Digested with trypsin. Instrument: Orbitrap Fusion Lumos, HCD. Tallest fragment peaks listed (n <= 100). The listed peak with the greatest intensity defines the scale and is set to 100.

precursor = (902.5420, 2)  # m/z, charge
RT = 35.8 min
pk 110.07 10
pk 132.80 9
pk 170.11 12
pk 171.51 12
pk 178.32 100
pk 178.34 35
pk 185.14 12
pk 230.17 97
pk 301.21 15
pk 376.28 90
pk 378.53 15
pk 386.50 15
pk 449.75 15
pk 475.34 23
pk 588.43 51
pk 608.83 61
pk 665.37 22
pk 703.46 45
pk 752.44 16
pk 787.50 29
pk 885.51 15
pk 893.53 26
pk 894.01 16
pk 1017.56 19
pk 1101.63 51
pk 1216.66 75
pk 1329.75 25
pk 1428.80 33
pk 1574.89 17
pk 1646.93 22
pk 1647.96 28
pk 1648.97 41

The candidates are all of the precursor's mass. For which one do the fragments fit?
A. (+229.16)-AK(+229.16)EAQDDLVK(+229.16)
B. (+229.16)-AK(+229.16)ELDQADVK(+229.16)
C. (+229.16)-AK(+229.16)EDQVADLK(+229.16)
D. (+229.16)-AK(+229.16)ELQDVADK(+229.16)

A ((+229.16)-AK(+229.16)EAQDDLVK(+229.16)).

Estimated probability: 0.99
Peak identities:
ion	m/z
cleaved tag	230.17
b1	301.21
y1	376.28
y2	475.34
y3	588.43
b7(2+)	608.83
b8(2+)	665.37
y4	703.46
y9(2+)	752.44
b3	787.50
precursor-18(2+)	893.53
y7	1017.56
b6	1101.63
b7	1216.66
b8	1329.75
b9	1428.80